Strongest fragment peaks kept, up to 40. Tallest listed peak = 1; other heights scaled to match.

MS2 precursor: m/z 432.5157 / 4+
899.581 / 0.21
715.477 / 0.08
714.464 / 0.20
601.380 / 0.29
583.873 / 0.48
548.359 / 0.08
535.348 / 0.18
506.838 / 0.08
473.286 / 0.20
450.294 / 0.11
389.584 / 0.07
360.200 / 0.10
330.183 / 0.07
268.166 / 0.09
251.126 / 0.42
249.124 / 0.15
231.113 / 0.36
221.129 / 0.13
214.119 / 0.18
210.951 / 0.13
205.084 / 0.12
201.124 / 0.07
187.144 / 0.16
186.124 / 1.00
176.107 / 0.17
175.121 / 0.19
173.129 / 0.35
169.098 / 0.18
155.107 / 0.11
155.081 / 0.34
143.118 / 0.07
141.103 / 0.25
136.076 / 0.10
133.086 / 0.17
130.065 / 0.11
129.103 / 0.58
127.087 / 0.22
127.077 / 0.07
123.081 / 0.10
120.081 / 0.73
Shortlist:
1) NVFTVPGIGKLKLANR | 99%
Calculated monoisotopic mass: 1726.0254 Da; Precursor mass error: +4.8 ppm; Matched intensity: 66%; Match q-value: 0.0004; From protein: Viral histone-like protein (hupB, A0A0K2GIF8); Location: 42-57; Neutral mass: 1726.034 Da; Residues whose order the peaks leave open: N1-V2, F3-V5, G9-K10, A14-N15
Fragment matches:
120.08,imm F
127.09,int(PG-CO)
155.08,int(PG)
173.13,int(TV-CO)
175.12,y1
186.12,a2
201.12,int(TV)
214.12,b2
221.13,int(FT-CO)
231.11,int(FT-H2O)
249.12,int(FT)
268.17,int(PGI)
360.20,y3
389.58,y11 3+
450.29,y8 2+
473.29,y4
506.84,y9 2+
535.35,y10 2+
583.87,y11 2+
601.38,y5
714.46,y6
899.58,y8

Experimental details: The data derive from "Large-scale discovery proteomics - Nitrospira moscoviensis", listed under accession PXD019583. Sample: Nitrospira moscoviensis. Recorded for this sample: strain: M-1; genome: NZ_CP011801.1; material: cells; medium: NOB mineral salts medium with nitrite; setting: membrane bioreactor, steady state; extract: membrane protein fraction (DDM solubilised). Proteolysis: trypsin. Acquisition instrument: Q Exactive.